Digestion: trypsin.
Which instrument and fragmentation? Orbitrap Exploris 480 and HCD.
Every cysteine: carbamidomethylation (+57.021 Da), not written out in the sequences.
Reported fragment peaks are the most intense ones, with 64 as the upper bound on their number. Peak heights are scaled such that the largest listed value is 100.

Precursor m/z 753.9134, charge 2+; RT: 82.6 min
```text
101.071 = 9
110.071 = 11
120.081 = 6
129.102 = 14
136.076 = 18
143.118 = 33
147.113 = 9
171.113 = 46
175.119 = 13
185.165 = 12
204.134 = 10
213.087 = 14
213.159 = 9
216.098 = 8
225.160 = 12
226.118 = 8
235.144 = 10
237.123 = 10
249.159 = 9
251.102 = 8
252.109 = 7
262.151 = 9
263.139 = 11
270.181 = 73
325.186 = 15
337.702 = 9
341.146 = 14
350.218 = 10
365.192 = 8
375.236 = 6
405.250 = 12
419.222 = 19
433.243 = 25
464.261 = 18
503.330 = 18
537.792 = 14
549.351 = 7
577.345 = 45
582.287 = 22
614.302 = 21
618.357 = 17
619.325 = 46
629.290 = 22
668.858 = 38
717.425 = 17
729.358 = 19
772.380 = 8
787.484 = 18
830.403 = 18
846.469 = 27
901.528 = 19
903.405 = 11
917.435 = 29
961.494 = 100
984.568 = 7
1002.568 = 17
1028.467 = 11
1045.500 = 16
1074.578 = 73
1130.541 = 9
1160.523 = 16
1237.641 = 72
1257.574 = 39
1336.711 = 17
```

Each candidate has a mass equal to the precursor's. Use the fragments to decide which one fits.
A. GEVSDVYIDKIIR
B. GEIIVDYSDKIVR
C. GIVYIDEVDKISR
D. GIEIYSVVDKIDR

GIVYIDEVDKISR, listed as C. Matched b and y ion counts: 1 for A, 2 for B, 17 for C and 4 for D.

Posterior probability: 99%
Matched peaks: 961.494 -> y8, 270.181 -> b3, 1074.578 -> y9, 1237.641 -> y10, 171.113 -> b2, 619.325 -> y10²⁺, 668.858 -> y11²⁺, 143.118 -> a2, 846.469 -> y7, 433.243 -> b4, 503.330 -> y4, 136.076 -> imm(Y), 717.425 -> y6, 618.357 -> y5, 1336.711 -> y11, 537.792 -> y9²⁺, 175.119 -> y1, 405.250 -> a4, 263.139 -> VY internal, 235.144 -> VY-CO internal, 262.151 -> y2, 772.380 -> b7-H2O, 375.236 -> y3
Probable second peptide in the scan: LVHNLPLNTPDQSTFYGGTGK, charge 3, m/z 753.72; its peaks: 147.113 -> y1, 204.134 -> y2, 213.159 -> b2, 350.218 -> b3, 419.222 -> y5, 464.261 -> b4, 577.345 -> b5, 582.287 -> y6, 729.358 -> y7, 787.484 -> b7, 830.403 -> y8, 901.528 -> b8, 917.435 -> y9, 1002.568 -> b9, 1045.500 -> y10, 1160.523 -> y11, 1257.574 -> y12